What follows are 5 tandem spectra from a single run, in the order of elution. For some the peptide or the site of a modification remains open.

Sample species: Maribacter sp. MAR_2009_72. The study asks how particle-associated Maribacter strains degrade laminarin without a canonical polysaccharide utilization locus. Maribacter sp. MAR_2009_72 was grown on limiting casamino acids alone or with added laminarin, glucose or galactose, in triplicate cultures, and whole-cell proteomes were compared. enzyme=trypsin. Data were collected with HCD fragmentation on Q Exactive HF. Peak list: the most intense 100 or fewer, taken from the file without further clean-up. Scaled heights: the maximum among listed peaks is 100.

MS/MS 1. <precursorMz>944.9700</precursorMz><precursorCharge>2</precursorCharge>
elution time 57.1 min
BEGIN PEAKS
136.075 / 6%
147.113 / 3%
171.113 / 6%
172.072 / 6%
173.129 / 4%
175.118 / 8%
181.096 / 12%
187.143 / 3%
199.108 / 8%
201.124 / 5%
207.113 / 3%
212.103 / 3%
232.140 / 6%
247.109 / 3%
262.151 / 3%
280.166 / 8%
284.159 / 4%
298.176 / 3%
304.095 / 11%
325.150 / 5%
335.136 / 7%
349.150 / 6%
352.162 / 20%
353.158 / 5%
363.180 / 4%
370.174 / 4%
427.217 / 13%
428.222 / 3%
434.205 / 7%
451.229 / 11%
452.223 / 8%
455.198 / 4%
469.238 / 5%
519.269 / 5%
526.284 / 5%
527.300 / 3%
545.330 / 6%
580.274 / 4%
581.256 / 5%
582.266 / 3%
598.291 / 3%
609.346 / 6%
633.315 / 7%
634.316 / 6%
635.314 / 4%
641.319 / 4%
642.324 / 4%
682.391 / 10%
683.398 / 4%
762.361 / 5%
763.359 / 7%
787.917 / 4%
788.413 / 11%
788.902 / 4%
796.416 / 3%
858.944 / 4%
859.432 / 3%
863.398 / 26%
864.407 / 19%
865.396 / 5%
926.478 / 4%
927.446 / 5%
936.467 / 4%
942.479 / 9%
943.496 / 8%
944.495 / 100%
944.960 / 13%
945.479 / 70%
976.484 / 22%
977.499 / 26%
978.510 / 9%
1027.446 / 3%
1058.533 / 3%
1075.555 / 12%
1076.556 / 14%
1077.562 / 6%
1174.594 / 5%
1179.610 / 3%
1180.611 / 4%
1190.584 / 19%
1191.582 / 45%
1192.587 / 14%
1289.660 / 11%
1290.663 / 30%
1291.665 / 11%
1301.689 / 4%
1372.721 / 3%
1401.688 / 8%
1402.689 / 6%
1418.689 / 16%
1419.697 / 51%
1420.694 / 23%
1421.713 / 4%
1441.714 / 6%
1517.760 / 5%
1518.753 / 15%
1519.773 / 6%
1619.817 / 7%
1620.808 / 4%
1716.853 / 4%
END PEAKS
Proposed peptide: GNPTVEVDVITENGVMGR as its M+2 isotope - 0.99
Share of listed intensity explained: 50%
Assigned peaks: 175.12 -> y1; 232.14 -> y2; 363.18 -> y3; 519.27 -> y5; 633.32 -> y6; 762.36 -> y7; 863.40 -> y8; 976.48 -> y9; 1075.56 -> y10; 1190.58 -> y11; 1289.66 -> y12; 1418.69 -> y13; 1517.76 -> y14; 172.07 -> b2; 370.17 -> b4; 469.24 -> b5; 598.29 -> b6; 1058.53 -> y10-NH3; 1401.69 -> y13-NH3; 352.16 -> b4-H2O; 451.23 -> b5-H2O; 580.27 -> b6-H2O; 581.26 -> b6-NH3; 280.17 -> int. PTV-H2O; 298.18 -> int. PTV; 427.22 -> int. PTVE; 526.28 -> int. PTVEV; 428.22 -> int. PTVE isotope; 634.32 -> y6 isotope; 635.31 -> y6 2nd isotope; 763.36 -> y7 isotope; 864.41 -> y8 isotope; 1076.56 -> y10 isotope; 1077.56 -> y10 2nd isotope; 1191.58 -> y11 isotope; 1192.59 -> y11 2nd isotope; 1290.66 -> y12 isotope; 1291.67 -> y12 2nd isotope; 1402.69 -> y13-NH3 isotope; 1419.70 -> y13 isotope; 1420.69 -> y13 2nd isotope; 1518.75 -> y14 isotope

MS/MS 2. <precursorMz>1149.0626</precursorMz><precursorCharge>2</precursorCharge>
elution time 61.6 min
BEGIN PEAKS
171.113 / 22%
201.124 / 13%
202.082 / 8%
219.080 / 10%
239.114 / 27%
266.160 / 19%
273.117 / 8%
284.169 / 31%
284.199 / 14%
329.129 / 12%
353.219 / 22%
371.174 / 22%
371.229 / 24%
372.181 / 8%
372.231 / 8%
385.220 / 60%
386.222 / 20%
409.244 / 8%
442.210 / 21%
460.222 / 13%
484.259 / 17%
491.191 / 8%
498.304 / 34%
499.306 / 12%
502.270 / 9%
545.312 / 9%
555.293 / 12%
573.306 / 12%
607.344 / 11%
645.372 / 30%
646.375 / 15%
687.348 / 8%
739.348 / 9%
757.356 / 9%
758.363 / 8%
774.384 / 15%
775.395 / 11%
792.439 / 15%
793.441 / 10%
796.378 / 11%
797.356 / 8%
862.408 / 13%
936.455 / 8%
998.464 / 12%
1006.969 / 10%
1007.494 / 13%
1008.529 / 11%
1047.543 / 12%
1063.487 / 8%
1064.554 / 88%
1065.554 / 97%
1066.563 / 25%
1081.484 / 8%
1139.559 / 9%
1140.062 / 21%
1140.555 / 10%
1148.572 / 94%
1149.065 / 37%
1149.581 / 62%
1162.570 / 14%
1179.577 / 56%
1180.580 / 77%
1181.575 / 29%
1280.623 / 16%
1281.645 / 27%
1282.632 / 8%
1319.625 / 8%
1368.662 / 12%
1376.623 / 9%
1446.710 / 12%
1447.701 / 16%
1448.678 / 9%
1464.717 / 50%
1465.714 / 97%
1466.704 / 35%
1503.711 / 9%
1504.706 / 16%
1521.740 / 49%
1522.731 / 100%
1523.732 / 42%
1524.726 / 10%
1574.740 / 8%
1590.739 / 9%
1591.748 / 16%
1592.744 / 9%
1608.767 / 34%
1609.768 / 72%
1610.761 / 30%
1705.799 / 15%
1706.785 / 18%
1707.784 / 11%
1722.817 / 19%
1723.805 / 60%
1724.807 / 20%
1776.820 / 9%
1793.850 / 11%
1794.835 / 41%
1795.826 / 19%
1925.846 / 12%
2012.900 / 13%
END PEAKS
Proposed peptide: GILSMANSGPSTN[Deamidated]GSQFFITHK as its M+2 isotope - 0.65 or GILSMANSGPSTNGSQ[Deamidated]FFITHK as its M+2 isotope - 0.25
Assigned peaks for the first candidate: 284.17 -> y2; 385.22 -> y3; 498.30 -> y4; 645.37 -> y5; 792.44 -> y6; 1064.55 -> y9; 1179.58 -> y10; 1280.62 -> y11; 1464.72 -> y13; 1521.74 -> y14; 1608.77 -> y15; 1722.82 -> y16; 1793.85 -> y17; 171.11 -> b2; 284.20 -> b3; 371.23 -> b4; 502.27 -> b5; 573.31 -> b6; 687.35 -> b7; 774.38 -> b8; 266.16 -> y2-H2O; 1047.54 -> y9-NH3; 1162.57 -> y10-NH3; 1446.71 -> y13-H2O; 1447.70 -> y13-NH3; 1503.71 -> y14-H2O; 1504.71 -> y14-NH3; 1590.74 -> y15-H2O; 1591.75 -> y15-NH3; 796.38 -> y15-NH3++; 1705.80 -> y16-NH3; 1776.82 -> y17-NH3; 353.22 -> b4-H2O; 484.26 -> b5-H2O; 555.29 -> b6-H2O; 757.36 -> b8-NH3; 998.46 -> b11-NH3; 545.31 -> a6; 1139.56 -> prec-NH3++; 201.12 -> int. LS; 202.08 -> int. NS; 219.08 -> int. SM; 239.11 -> int. TH; 273.12 -> int. ANS; 372.23 -> b4 isotope; 386.22 -> y3 isotope; 499.31 -> y4 isotope; 646.38 -> y5 isotope; 758.36 -> b8-NH3 isotope; 775.40 -> b8 isotope; 793.44 -> y6 isotope; 1065.55 -> y9 isotope; 1066.56 -> y9 2nd isotope; 1140.06 -> prec-NH3++ isotope; 1140.56 -> prec-NH3++ 2nd isotope; 1180.58 -> y10 isotope; 1181.58 -> y10 2nd isotope; 1465.71 -> y13 isotope; 1522.73 -> y14 isotope; 1523.73 -> y14 2nd isotope; 1524.73 -> y14 3rd isotope; 1592.74 -> y15-NH3 isotope; 1609.77 -> y15 isotope; 1610.76 -> y15 2nd isotope

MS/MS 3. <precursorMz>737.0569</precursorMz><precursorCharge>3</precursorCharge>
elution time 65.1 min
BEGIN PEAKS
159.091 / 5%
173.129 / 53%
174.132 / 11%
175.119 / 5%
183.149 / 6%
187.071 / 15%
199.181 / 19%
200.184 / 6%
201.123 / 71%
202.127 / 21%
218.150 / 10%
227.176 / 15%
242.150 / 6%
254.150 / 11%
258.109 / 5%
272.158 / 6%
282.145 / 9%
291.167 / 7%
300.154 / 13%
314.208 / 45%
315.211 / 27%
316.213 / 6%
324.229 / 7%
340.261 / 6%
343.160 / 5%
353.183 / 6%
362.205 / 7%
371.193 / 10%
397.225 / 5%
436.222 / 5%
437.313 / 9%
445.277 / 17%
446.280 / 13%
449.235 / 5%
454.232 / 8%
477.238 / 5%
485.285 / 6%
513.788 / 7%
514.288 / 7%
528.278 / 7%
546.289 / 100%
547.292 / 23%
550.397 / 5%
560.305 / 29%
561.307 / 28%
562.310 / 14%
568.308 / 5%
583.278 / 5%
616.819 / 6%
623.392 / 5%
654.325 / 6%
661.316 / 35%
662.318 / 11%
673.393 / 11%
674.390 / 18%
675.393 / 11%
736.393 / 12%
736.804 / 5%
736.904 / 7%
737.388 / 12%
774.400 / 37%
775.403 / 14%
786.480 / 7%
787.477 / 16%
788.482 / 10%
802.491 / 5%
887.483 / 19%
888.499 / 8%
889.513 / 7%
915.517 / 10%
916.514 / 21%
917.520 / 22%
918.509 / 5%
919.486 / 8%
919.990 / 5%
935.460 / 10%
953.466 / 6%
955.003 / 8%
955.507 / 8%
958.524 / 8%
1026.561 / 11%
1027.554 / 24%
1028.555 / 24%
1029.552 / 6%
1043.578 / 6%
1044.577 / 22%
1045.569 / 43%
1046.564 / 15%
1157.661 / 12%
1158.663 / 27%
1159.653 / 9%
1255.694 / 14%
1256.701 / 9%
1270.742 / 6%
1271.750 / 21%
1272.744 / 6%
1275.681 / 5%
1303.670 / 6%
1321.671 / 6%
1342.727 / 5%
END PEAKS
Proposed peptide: EGIATSIGHSPISALIDPSAGSK as its M+1 isotope - 0.99
Share of listed intensity explained: 36%
Assigned peaks: 291.17 -> y3; 362.21 -> y4; 449.24 -> y5; 546.29 -> y6; 661.32 -> y7; 774.40 -> y8; 887.48 -> y9; 958.52 -> y10; 1255.69 -> y13; 1342.73 -> y14; 919.49 -> y19++; 955.00 -> y20++; 187.07 -> b2; 300.15 -> b3; 371.19 -> b4; 953.47 -> b10; 477.24 -> b10++; 1321.67 -> b14; 528.28 -> y6-H2O; 1027.55 -> y11-H2O; 282.15 -> b3-H2O; 353.18 -> b4-H2O; 454.23 -> b5-H2O; 935.46 -> b10-H2O; 616.82 -> b13-H2O++; 1303.67 -> b14-H2O; 272.16 -> a3; 242.15 -> int. GIA; 547.29 -> y6 isotope; 662.32 -> y7 isotope; 775.40 -> y8 isotope; 919.99 -> y19++ isotope; 955.51 -> y20++ isotope; 1028.56 -> y11-H2O isotope; 1029.55 -> y11-H2O 2nd isotope; 1256.70 -> y13 isotope

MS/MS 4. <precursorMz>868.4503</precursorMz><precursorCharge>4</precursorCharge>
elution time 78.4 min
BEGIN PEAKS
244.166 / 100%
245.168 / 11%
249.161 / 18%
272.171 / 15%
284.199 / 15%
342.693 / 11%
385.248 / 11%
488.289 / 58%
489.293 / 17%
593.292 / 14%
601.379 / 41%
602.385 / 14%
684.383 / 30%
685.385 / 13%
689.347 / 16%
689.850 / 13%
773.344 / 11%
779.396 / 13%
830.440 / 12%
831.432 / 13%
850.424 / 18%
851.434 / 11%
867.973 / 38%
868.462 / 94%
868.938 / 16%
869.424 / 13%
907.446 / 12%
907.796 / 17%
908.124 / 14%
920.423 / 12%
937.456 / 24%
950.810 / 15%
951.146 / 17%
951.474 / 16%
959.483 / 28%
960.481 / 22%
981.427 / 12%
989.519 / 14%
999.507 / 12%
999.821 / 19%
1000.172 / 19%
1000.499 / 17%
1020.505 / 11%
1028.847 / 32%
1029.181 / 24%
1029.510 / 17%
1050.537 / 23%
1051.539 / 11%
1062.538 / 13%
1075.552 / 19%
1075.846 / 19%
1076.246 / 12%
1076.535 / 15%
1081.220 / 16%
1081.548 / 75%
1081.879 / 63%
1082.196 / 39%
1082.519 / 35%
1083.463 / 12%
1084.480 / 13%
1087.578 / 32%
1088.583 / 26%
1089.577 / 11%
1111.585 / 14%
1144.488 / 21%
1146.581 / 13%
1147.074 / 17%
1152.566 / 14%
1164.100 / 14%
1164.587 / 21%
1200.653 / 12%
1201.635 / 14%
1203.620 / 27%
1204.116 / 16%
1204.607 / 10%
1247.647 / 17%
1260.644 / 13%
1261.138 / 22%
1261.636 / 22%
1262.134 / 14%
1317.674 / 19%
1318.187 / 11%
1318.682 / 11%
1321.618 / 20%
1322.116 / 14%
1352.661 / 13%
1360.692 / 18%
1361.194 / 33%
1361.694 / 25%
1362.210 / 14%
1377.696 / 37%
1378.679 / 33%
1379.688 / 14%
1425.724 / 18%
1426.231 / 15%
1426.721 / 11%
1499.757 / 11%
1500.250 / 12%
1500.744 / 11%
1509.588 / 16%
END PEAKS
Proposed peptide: IIGTSFESLDLAEDRGSFSELLKENDIPFPK as its M+3 isotope - 0.99
Share of listed intensity explained: 39%
Assigned peaks: 244.17 -> y2; 488.29 -> y4; 601.38 -> y5; 830.44 -> y7; 959.48 -> y8; 1087.58 -> y9; 1200.65 -> y10; 1146.58 -> y20++; 1260.64 -> y22++; 1360.69 -> y24++; 907.45 -> y24+++; 999.51 -> y26+++; 1081.22 -> y29+++; 284.20 -> b3; 385.25 -> b4; 1247.65 -> b12; 1075.55 -> b29+++; 245.17 -> y2 isotope; 489.29 -> y4 isotope; 602.39 -> y5 isotope; 960.48 -> y8 isotope; 1081.55 -> y29+++ isotope; 1081.88 -> y29+++ 2nd isotope; 1088.58 -> y9 isotope; 1089.58 -> y9 2nd isotope; 1147.07 -> y20++ isotope; 1261.14 -> y22++ isotope; 1261.64 -> y22++ 2nd isotope; 1262.13 -> y22++ 3rd isotope; 1361.19 -> y24++ isotope; 1361.69 -> y24++ 2nd isotope

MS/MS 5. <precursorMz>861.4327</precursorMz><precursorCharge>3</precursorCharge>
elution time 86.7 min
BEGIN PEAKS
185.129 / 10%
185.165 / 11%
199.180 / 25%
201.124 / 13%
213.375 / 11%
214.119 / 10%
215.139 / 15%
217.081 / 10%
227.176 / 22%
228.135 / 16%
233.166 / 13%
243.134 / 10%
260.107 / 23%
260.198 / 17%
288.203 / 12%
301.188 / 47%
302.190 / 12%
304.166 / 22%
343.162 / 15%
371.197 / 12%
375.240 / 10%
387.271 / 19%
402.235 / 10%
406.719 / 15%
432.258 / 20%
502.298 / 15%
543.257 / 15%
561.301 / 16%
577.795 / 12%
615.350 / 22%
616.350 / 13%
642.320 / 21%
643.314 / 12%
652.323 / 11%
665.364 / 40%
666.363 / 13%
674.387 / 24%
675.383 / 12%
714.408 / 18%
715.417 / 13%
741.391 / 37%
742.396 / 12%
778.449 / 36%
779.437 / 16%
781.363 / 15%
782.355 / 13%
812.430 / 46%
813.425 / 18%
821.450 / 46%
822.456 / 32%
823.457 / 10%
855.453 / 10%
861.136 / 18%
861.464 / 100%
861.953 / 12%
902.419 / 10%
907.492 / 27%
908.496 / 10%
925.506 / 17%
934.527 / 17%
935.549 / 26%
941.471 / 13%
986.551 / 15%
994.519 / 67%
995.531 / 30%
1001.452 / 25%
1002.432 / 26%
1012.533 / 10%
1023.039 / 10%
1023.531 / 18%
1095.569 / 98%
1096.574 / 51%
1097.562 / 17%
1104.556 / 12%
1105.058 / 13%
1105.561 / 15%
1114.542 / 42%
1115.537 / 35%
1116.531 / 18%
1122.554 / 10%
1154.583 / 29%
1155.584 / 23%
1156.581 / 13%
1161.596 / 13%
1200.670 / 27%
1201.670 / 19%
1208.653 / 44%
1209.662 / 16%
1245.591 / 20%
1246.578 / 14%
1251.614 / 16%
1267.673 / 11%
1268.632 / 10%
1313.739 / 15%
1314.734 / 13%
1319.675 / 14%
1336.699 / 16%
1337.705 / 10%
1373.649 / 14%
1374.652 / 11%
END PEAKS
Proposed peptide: MVHNGIEYGLMQLTSEIYDVLR as its M+1 isotope - 0.99
Share of listed intensity explained: 35%
Assigned peaks: 288.20 -> y2; 387.27 -> y3; 502.30 -> y4; 665.36 -> y5; 778.45 -> y6; 907.49 -> y7; 994.52 -> y8; 1095.57 -> y9; 1208.65 -> y10; 1336.70 -> y11; 652.32 -> b6; 781.36 -> b7; 1001.45 -> b9; 1114.54 -> b10; 1245.59 -> b11; 1373.65 -> b12; 902.42 -> b16++; 1319.68 -> y11-NH3; 666.36 -> y5 isotope; 908.50 -> y7 isotope; 995.53 -> y8 isotope; 1096.57 -> y9 isotope; 1115.54 -> b10 isotope; 1116.53 -> b10 2nd isotope; 1209.66 -> y10 isotope; 1337.71 -> y11 isotope; 1374.65 -> b12 isotope